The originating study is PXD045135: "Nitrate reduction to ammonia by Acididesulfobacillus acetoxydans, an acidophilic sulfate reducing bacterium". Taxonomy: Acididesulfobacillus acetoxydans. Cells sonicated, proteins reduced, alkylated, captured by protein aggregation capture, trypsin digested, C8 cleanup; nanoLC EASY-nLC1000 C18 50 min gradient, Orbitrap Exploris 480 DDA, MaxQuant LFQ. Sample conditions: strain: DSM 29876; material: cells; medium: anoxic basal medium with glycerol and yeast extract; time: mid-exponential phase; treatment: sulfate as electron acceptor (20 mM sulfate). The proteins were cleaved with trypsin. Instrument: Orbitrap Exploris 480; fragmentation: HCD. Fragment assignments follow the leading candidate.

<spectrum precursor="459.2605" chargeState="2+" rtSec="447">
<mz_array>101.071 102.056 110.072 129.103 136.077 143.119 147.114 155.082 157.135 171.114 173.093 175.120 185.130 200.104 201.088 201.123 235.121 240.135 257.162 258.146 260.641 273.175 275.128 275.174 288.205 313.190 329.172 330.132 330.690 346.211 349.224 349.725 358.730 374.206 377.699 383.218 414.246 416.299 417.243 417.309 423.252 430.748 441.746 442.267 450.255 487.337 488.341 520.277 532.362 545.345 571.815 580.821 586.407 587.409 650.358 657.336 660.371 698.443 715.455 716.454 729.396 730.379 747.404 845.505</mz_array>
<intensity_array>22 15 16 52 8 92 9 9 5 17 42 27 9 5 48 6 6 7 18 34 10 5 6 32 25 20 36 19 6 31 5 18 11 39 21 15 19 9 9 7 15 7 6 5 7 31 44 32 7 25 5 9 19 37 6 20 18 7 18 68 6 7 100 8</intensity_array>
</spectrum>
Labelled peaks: 102.056 immonium E | 143.119 a2 | 171.114 b2 | 175.120 y1 | 240.135 b3-H2O | 258.146 b3 | 273.175 y4++ | 288.205 y2 | 330.690 y5++ | 374.206 y6++ | 417.243 y3 | 430.748 y7++ | 450.255 precursor-H2O++ | 545.345 y4 | 660.371 y5 | 729.396 y6-H2O | 730.379 y6-NH3 | 747.404 y6
Candidate peptides:
#1 GISDKEIR, 0.99
Modified residues: none
Chemical formula: C38H68N12O14
Theoretical neutral mass: 916.4978 Da
Error: +9.4 ppm
Bonds covered: 7 of 7
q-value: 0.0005
Protein: Hexuronate transporter (DEACI_1743, A0A8S0WHB7)
Likely also present: AEEVAKLR (2+), giving 201.088 b2 | 330.132 b3 | 416.299 y3 | 487.337 y4 | 586.407 y5 | 715.455 y6